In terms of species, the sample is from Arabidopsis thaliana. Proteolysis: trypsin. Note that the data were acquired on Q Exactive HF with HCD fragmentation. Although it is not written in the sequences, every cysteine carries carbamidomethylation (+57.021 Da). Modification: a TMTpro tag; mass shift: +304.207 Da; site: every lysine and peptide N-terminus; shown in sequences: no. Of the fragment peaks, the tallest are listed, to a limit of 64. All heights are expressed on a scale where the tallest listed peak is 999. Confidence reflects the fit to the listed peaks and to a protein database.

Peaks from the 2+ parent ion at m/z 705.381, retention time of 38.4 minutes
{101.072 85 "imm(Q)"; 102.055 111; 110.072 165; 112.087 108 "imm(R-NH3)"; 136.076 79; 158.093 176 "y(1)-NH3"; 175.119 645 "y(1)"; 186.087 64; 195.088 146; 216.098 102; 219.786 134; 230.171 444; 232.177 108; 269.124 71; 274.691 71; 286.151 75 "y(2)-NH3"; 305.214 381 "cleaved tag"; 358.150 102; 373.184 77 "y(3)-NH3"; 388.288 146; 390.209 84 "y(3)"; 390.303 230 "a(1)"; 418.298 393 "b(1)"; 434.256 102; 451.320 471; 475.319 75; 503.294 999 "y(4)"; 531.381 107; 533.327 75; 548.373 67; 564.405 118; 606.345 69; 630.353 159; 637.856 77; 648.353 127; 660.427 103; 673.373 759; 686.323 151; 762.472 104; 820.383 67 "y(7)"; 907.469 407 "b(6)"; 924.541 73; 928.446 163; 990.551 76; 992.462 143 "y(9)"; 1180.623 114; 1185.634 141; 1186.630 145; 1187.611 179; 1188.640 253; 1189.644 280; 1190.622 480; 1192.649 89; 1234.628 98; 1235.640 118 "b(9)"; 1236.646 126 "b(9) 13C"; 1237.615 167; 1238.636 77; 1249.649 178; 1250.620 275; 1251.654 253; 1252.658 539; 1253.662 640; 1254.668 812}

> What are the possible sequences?
LTADSDISQR
How sure: 0.99
Other candidates: -

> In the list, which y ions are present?
y1, y3, y4, y7 and y9.

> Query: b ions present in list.
b1, b6 and b9.

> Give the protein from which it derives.
UBP1-associated protein 2C (UBA2C, Q9LKA4), residues 66 to 75.